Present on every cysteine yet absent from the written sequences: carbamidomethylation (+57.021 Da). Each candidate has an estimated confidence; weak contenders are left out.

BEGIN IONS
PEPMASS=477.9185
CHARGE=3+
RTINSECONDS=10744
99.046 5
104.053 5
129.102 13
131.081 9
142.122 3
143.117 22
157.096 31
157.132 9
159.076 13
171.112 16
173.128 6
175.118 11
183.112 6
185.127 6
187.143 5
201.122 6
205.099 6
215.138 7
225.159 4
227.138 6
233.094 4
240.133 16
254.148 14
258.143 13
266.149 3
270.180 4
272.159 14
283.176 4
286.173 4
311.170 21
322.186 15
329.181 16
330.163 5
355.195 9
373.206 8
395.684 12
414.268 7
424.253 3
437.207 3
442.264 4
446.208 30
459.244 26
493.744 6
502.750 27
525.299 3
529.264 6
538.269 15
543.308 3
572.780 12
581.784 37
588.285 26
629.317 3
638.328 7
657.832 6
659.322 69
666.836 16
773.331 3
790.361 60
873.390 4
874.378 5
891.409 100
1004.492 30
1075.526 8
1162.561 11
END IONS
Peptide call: VGLSALTMAEHFR [confident, 99%]
Modifications: none; Molecular formula: C63H102N18O18S; Theoretical neutral mass: 1430.7340 Da; Intensity explained: 92%; Cleavages seen: 12 of 12; Precursor neutral mass: 1430.734 Da
Assignments:
891.41	y7
659.32	y5
790.36	y6
581.78	y10^2
157.10	b2
446.21	y7^2
1004.49	y8
502.75	y8^2
588.29	y4
459.24	y3
143.12	internal-GL-28
666.84	y12^2
240.13	internal-GLS-18
171.11	internal-GL
329.18	internal-GLSA
538.27	y9^2
322.19	y2
272.16	internal-LSA
254.15	internal-LSA-18
129.10	a2
159.08	internal-SA
258.14	internal-GLS
572.78	y10-18^2
395.68	y6^2
1162.56	y10
175.12	y1
157.13	internal-AL-28
131.08	internal-SA-28
1075.53	y9
373.21	internal-SALT
638.33	y11^2
215.14	internal-LT
201.12	internal-LS
183.11	internal-LS-18
529.26	y9-18^2
493.74	y8-18^2
205.10	internal-TM-28
657.83	y12-18^2
185.13	internal-AL
173.13	internal-LS-28
330.16	y5^2
104.05	immonium M
187.14	internal-LT-28
874.38	y7-17
286.17	internal-ALT
873.39	y7-18
270.18	b3
233.09	internal-TM
437.21	y7-18^2
773.33	y6-17
629.32	b12^2

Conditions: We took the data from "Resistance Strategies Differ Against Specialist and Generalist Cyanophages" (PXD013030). Sample details: organism: Synechococcus; treatment: cyanophage infection. Proteolysis was carried out with trypsin. The mass spectrometer used was Q Exactive, with HCD as the fragmentation method.